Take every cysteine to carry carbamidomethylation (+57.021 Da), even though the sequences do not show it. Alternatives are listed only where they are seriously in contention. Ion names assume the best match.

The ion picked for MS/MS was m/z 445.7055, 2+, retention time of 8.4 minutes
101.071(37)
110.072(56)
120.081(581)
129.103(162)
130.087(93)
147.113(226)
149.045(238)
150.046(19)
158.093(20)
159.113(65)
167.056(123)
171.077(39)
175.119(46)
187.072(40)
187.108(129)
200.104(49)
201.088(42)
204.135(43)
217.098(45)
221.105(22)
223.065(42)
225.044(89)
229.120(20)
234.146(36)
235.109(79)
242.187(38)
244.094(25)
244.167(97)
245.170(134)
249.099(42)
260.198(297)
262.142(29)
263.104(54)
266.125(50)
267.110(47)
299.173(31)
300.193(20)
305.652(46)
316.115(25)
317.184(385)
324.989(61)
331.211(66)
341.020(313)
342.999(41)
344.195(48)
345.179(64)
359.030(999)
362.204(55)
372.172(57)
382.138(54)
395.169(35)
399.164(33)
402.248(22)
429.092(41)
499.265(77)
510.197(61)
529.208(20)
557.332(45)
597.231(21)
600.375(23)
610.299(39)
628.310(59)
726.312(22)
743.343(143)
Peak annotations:
y1+ 147.113
y2+ 234.146
y3+ 362.204
y4+ 499.265
y5+ 628.310
y6+ 743.343
y6++ 372.172
b2+ 263.104
b4+ 529.208
y1-H2O+ 129.103
y1-NH3+ 130.087
y3-H2O+ 344.195
y3-NH3+ 345.179
y5-H2O+ 610.299
y5-H2O++ 305.652
y6-NH3+ 726.312
a2+ 235.109
DEH internal 382.138
EHQ internal 395.169
DEHQ internal 510.197
Imm-Q 101.071
Imm-H 110.072
Imm-F 120.081
Candidate peptides:
1. FDEHQSK [0.99]
Modified residues: none
Theoretical neutral mass: 889.3930 Da
Precursor mass error: +3.9 ppm
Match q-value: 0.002
Source protein: Collagen alpha-3(VI) chain (COL6A3, P12111)
Protein positions: 890-896
Organism: Homo sapiens

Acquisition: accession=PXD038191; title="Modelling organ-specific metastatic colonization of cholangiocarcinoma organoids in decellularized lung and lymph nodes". The sample analysed here came from Homo sapiens. The sample: material: decellularized lung tissue. enzyme=trypsin. Note that the data were acquired on Orbitrap Fusion Lumos with HCD fragmentation.